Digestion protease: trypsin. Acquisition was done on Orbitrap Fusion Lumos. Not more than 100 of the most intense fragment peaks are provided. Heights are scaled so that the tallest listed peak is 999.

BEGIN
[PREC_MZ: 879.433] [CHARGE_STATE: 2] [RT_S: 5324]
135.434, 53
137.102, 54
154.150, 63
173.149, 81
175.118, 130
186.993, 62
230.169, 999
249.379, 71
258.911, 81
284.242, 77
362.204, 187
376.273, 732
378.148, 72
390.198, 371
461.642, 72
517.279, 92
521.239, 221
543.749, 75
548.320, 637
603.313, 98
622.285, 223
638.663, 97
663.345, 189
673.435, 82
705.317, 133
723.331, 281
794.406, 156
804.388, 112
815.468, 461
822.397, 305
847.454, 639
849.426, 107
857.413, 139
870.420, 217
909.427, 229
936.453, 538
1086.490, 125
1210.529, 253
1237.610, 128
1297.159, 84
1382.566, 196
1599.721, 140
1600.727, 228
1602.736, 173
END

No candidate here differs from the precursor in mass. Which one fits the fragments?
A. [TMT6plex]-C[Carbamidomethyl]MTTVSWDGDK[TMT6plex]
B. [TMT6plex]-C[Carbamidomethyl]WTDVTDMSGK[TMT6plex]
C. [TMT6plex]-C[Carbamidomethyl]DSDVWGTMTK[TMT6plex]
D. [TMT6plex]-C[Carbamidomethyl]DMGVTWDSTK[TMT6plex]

Choice A, [TMT6plex]-C[Carbamidomethyl]MTTVSWDGDK[TMT6plex]. Ion matches (b and y): 14 for A, 3 for B, 3 for C and 3 for D.

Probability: 99%
Labelled peaks:
  230.17 whole tag
  362.20 a1
  376.27 y1
  390.20 b1
  521.24 b2
  548.32 y3
  622.29 b3
  663.35 y4
  705.32 b4-H2O
  723.33 b4
  794.41 a5
  804.39 b5-H2O
  822.40 b5
  849.43 y5
  870.42 prec-H2O++
  909.43 b6
  936.45 y6
  1210.53 b8
  1237.61 y9
  1382.57 b10